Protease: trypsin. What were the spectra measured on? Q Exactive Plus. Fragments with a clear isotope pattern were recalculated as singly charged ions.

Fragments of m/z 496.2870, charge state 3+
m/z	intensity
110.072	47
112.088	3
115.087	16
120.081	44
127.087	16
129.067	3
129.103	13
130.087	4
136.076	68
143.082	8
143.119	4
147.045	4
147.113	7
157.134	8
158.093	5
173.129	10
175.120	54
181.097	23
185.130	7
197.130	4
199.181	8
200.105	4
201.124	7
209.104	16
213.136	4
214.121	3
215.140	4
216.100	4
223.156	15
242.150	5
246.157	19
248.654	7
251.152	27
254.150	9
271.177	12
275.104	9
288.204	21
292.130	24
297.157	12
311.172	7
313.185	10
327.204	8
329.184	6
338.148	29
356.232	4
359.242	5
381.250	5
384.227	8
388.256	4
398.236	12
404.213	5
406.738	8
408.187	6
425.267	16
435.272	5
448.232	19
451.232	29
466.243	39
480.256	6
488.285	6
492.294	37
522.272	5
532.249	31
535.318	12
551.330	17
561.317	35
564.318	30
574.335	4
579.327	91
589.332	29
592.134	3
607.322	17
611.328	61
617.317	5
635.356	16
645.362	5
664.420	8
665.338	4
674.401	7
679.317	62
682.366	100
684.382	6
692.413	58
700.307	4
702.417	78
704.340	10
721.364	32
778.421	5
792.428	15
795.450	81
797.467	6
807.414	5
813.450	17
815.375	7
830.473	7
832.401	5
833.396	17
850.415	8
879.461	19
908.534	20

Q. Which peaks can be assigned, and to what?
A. 110.072 = imm H | 112.088 = imm R-NH3 | 157.134 = LA-CO internal | 158.093 = y1-NH3 | 175.120 = y1 | 185.130 = LA internal | 197.130 = TI-H2O internal | 209.104 = AH internal | 213.136 = y3++ | 215.140 = TI internal | 216.100 = GGT internal | 223.156 = a2 | 248.654 = y4++ | 251.152 = b2 | 271.177 = y2-NH3 | 288.204 = y2 | 329.184 = LGGT internal | 425.267 = y3 | 448.232 = b5-H2O | 466.243 = b5 | 551.330 = a6 | 561.317 = b6-H2O | 579.327 = b6 | 611.328 = y5 | 664.420 = a7 | 665.338 = y6-NH3 | 674.401 = b7-H2O | 682.366 = y6 | 692.413 = b7 | 778.421 = y7-NH3 | 795.450 = y7 | 908.534 = y8

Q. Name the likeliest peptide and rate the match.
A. HLGGTIILADAHIR, high, 99%

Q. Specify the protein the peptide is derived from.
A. Probable acyltransferase FabY (DN595_20705, A0AB37VE78), residues 244 to 257 (not unique: other genes encoding it, 7).

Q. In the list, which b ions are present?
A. b2, b5, b6 and b7.

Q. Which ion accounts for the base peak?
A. m/z 682.366: y6, the last 6 residues (ADAHIR), charge 1+.

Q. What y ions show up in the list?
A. y1, y2, y3, y4, y5, y6, y7 and y8.